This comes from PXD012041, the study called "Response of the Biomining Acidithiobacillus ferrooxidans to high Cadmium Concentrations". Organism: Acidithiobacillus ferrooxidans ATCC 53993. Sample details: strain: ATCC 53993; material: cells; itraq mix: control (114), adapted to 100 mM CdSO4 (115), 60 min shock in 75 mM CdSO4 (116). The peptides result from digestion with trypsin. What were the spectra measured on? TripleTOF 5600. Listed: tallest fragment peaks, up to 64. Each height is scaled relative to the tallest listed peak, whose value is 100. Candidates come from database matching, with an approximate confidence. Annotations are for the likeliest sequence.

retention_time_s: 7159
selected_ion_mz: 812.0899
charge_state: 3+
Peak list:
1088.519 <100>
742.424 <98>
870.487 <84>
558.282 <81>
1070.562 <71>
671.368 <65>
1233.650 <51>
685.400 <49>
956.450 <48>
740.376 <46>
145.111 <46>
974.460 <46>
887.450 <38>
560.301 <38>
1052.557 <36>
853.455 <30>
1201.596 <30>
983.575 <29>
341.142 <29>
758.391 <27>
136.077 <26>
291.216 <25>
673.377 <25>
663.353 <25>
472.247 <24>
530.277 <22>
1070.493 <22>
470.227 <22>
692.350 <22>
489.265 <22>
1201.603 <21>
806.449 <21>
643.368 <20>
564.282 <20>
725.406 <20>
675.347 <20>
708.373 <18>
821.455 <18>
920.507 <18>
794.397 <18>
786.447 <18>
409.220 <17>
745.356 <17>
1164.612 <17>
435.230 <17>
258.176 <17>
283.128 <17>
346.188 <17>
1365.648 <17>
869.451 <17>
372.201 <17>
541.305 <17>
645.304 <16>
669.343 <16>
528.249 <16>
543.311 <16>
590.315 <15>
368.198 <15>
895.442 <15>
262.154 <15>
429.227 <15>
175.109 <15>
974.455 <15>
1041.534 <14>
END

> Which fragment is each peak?
262.154 = y2, 685.400 = y6, 742.424 = y7, 870.487 = y8, 983.575 = y9, 1233.650 = y11, 558.282 = b3, 671.368 = b4, 758.391 = b5, 887.450 = b6, 974.460 = b7, 1088.519 = b8, 1201.596 = b9, 472.247 = y4-NH3, 725.406 = y7-NH3, 853.455 = y8-NH3, 740.376 = b5-H2O, 956.450 = b7-H2O, 1070.493 = b8-H2O, 530.277 = a3, 643.368 = a4, 368.198 = int. GPVN, 136.077 = imm. Y, 145.111 = tag ion

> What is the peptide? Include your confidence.
  [+144.1021]-HFELSESNLYSLQGPVNLSR, probability 99%

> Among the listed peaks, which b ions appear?
b3, b4, b5, b6, b7, b8 and b9.